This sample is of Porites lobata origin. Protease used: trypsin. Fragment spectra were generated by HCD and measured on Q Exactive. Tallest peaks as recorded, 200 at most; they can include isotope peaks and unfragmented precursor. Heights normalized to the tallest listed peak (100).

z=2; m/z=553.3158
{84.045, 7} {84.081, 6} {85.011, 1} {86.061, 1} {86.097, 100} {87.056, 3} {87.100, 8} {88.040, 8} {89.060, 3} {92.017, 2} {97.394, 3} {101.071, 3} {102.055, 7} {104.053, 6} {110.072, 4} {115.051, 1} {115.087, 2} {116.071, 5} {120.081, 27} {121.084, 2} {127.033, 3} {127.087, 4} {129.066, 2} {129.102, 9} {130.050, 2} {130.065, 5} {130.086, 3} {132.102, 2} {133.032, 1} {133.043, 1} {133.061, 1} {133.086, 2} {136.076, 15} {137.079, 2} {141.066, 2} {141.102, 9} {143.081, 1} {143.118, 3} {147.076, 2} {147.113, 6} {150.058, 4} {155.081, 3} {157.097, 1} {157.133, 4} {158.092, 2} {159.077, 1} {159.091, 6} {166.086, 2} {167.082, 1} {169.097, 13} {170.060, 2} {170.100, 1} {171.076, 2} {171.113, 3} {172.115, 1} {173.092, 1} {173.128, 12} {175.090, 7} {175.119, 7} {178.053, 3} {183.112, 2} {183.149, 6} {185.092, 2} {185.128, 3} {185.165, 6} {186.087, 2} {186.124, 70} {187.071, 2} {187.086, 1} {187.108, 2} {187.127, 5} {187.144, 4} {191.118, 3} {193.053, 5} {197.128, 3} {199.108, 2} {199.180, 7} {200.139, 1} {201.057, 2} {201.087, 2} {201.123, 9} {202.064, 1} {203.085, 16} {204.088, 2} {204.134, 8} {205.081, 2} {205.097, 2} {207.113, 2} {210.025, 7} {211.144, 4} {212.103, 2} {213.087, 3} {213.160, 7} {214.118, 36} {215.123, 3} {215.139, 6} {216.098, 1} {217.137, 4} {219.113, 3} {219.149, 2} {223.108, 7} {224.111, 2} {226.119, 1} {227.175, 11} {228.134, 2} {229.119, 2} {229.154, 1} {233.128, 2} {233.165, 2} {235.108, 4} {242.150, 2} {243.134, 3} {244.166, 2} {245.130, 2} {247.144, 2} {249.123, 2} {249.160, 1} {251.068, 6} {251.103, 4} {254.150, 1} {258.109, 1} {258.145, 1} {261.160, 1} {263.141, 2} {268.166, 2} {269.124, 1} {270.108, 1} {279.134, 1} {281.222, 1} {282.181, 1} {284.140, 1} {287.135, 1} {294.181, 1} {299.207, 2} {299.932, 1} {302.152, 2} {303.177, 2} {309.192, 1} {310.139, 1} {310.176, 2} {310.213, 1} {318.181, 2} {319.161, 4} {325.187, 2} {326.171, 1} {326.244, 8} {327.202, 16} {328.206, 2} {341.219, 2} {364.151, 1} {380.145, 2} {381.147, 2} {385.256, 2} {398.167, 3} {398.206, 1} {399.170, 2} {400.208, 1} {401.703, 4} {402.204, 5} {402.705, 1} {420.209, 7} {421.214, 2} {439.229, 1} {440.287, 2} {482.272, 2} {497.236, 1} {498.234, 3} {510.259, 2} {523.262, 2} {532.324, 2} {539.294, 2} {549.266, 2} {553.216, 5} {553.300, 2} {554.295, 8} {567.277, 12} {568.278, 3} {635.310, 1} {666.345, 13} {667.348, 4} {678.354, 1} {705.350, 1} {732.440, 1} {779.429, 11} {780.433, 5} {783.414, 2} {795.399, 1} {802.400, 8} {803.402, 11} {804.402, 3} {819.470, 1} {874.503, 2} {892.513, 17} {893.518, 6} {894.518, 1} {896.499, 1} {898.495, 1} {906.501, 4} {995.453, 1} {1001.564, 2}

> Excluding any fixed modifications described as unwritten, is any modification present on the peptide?
No, none.

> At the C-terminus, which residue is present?
It is lysine (K).

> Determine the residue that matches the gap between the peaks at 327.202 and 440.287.
Spacing 113.085 -> leucine or isoleucine (L/I), residue mass 113.084.

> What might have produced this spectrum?
NVLLVFTDGK
ID confidence: firm, 99%
Alternative assignments: none

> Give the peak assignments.
147.113,y1
204.134,y2
319.161,y3
420.209,y4
567.277,y5
284.140,y5(2+)
666.345,y6
779.429,y7
892.513,y8
214.118,b2
327.202,b3
440.287,b4
129.102,y1-H2O
130.086,y1-NH3
187.108,y2-NH3
549.266,y5-H2O
874.503,y8-H2O
309.192,b3-H2O
310.176,b3-NH3
87.056,a1
186.124,a2
299.207,a3
185.165,int. VL-CO
199.180,int. LL-CO
213.160,int. VL
219.149,int. VF-CO
227.175,int. LL
247.144,int. VF
249.123,int. FT
326.244,int. VLL
364.151,int. FTD
84.081,imm K-NH3
86.097,imm L/I
88.040,imm D
120.081,imm F
87.100,imm L/I iso1
121.084,imm F iso1
215.123,b2 iso1
328.206,b3 iso1
421.214,y4 iso1
568.278,y5 iso1
667.348,y6 iso1
780.433,y7 iso1
893.518,y8 iso1
894.518,y8 iso2

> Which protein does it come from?
VWFA domain-containing protein (PLOB_00034562, A0ABN8S991), residues 159 to 168.

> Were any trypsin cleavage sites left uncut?
No missed cleavages.